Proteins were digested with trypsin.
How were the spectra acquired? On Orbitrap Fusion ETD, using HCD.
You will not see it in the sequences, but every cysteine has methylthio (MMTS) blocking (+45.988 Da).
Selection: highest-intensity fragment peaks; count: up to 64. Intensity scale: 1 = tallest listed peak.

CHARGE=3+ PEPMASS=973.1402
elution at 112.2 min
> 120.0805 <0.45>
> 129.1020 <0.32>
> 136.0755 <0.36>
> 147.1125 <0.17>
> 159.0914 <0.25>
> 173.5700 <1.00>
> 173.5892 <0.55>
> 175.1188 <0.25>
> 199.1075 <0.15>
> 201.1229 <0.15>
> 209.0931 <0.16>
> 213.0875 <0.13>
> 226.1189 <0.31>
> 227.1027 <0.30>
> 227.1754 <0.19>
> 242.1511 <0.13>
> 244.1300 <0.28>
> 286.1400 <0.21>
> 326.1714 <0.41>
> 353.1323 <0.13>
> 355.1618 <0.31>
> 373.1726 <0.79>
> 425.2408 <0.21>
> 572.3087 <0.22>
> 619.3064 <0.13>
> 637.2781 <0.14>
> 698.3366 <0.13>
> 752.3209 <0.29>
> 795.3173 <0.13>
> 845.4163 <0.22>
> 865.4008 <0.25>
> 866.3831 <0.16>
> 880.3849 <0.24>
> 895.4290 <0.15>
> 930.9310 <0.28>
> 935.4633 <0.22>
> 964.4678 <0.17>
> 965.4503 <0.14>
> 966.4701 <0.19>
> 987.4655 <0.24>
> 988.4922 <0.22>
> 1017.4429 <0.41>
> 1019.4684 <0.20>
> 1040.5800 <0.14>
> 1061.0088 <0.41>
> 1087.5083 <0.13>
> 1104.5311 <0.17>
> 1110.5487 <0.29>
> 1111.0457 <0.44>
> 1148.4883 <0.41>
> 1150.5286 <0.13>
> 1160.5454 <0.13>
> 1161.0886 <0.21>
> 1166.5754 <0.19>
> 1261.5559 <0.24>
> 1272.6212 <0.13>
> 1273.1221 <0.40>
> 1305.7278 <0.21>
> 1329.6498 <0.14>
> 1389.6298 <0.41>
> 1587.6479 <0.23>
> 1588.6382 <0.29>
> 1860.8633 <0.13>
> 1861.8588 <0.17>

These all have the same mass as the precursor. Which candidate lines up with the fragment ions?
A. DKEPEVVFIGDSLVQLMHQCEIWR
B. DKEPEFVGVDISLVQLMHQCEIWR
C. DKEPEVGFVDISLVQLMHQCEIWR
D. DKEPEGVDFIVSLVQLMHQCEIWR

DKEPEVVFIGDSLVQLMHQCEIWR, candidate A.

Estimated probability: 0.99
Annotation: 120.0805 = F immonium; 159.0914 = W immonium; 175.1188 = y_1; 201.1229 = int. SL; 226.1189 = b_2-H2O; 227.1027 = b_2-NH3; 242.1511 = int. QL; 244.1300 = b_2; 286.1400 = int. IGD; 326.1714 = int. PEV; 355.1618 = b_3-H2O; 373.1726 = b_3; 425.2408 = int. PEVV; 572.3087 = int. PEVVF; 698.3366 = b_6; 752.3209 = y_5; 880.3849 = y_6; 930.9310 = y_15²⁺; 987.4655 = y_16²⁺; 1017.4429 = y_7; 1061.0088 = y_17²⁺; 1110.5487 = y_18²⁺; 1111.0457 = y_18²⁺ 13C; 1148.4883 = y_8; 1261.5559 = y_9; 1273.1221 = y_21²⁺; 1389.6298 = y_10; 1860.8633 = y_15; 1861.8588 = y_15 13C